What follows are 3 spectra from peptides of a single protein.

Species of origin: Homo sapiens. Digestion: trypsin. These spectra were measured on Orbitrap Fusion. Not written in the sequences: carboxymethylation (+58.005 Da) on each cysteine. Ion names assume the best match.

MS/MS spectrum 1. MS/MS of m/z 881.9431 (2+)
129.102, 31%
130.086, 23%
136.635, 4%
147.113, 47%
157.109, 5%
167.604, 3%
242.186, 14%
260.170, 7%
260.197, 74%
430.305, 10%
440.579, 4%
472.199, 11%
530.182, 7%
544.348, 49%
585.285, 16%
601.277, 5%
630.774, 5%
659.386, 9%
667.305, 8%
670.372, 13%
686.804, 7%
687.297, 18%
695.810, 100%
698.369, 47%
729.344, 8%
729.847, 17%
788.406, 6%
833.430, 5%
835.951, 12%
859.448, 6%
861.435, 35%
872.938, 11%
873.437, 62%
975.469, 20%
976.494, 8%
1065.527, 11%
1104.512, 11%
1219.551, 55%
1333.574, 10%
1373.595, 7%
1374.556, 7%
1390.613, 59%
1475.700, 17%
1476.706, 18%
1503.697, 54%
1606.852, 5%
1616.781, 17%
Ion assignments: y1 = 147.113; y2 = 260.197; y4 = 430.305; y5 = 544.348; y9 = 1065.527; b4 = 472.199; b5 = 585.285; b6 = 698.369; b7 = 861.435; b8 = 975.469; b9 = 1104.512; b10 = 1219.551; b11 = 1333.574; b11++ = 667.305; b12 = 1390.613; b12++ = 695.810; b13 = 1503.697; b14 = 1616.781; y1-H2O = 129.102; y1-NH3 = 130.086; y2-H2O = 242.186; b10-H2O++ = 601.277; b12-NH3 = 1373.595; b12-H2O++ = 686.804; b12-NH3++ = 687.297; a6 = 670.372; a13 = 1475.700; precursor-H2O++ = 872.938; precursor-NH3++ = 873.437; a13 iso1 = 1476.706
Best candidate: RGPCIIYNEDNGIIK - almost certain

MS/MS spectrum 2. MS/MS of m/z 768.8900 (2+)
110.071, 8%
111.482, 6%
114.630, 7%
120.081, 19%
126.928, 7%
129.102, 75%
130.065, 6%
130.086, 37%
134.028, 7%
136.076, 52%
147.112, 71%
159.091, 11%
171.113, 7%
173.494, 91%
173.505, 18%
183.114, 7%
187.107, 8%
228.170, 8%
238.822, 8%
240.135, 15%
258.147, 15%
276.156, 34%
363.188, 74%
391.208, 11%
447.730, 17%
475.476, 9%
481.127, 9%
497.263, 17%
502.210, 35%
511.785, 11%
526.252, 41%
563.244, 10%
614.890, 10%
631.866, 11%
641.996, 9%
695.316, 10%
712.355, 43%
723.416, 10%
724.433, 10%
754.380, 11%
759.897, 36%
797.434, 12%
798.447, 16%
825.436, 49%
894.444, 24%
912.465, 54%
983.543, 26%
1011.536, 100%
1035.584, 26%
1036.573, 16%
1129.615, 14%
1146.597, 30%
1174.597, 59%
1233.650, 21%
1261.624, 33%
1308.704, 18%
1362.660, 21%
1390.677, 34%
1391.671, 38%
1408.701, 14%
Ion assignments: y1 = 147.112; y2 = 276.156; y3 = 363.188; y4 = 526.252; y9 = 1035.584; y11++ = 631.866; b4 = 502.210; b6 = 712.355; b7 = 825.436; b8 = 912.465; b9 = 1011.536; b10 = 1174.597; b11 = 1261.624; b12 = 1390.677; y1-H2O = 129.102; y1-NH3 = 130.086; y2-H2O = 258.147; b6-NH3 = 695.316; b8-H2O = 894.444; b8-H2O++ = 447.730; b9-H2O++ = 497.263; a7 = 797.434; a9 = 983.543; a10 = 1146.597; precursor-H2O++ = 759.897; int SV = 187.107; imm(Y) = 136.076; b12 iso1 = 1391.671
Best candidate: [Acetyl]-ACARPLISVYSEK - almost certain

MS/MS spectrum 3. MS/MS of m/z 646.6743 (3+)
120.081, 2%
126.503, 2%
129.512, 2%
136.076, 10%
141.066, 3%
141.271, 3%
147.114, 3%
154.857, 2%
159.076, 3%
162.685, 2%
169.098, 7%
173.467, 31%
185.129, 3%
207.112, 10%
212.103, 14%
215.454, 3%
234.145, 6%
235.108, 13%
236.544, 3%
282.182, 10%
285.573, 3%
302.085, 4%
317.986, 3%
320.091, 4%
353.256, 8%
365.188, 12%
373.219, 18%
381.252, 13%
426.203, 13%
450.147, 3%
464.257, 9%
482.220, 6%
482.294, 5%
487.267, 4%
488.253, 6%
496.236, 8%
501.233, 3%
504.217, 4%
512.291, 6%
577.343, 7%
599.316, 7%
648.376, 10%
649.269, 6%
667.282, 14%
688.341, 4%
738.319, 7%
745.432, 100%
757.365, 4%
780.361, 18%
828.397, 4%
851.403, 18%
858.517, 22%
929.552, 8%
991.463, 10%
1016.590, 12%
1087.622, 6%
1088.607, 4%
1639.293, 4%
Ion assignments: y1 = 147.114; y2 = 234.145; y3 = 365.188; y4 = 464.257; y5 = 577.343; y6 = 648.376; y7 = 745.432; y7++ = 373.219; y8 = 858.517; y9 = 929.552; y10 = 1016.590; y11 = 1087.622; b2 = 235.108; b6 = 667.282; b7 = 780.361; b8 = 851.403; b6-H2O = 649.269; b10-H2O = 991.463; a2 = 207.112; int SA-H2O = 141.066; int SA = 159.076; int PA = 169.098; int AI = 185.129; int ALP = 282.182; int CSA-H2O = 302.085; int CSA = 320.091; int PALV = 381.252; int PALVM = 512.291; imm(Y) = 136.076
Best candidate: YAICSALAASALPALVMSK - almost certain

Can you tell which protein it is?
Large ribosomal subunit protein uL4 (RPL4, P36578).

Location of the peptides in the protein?
ACARPLISVYSEK (2-14), YAICSALAASALPALVMSK (122-140), RGPCIIYNEDNGIIK (205-219).

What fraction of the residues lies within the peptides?
The covered part amounts to 47 of 427 residues (11%).